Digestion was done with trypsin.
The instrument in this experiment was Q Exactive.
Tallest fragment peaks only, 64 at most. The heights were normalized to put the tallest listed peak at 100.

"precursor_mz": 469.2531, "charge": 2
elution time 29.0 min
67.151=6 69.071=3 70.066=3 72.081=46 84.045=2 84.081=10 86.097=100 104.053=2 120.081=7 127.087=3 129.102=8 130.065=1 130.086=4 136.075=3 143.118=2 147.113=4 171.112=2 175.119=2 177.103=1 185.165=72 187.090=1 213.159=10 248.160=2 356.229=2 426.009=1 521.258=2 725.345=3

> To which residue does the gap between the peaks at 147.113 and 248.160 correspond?
The gap equals 101.047 and corresponds to threonine (T), which has a residue mass of 101.048.

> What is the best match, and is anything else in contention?
1. VIGFGSETK: good, 95%

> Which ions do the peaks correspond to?
  147.113 y1
  248.160 y2
  521.258 y5
  725.345 y7
  213.159 b2
  129.102 y1-H2O
  130.086 y1-NH3
  185.165 a2
  143.118 IG-CO internal
  171.112 IG internal
  72.081 imm V
  84.045 imm E-H2O
  84.081 imm K-NH3
  86.097 imm L/I
  120.081 imm F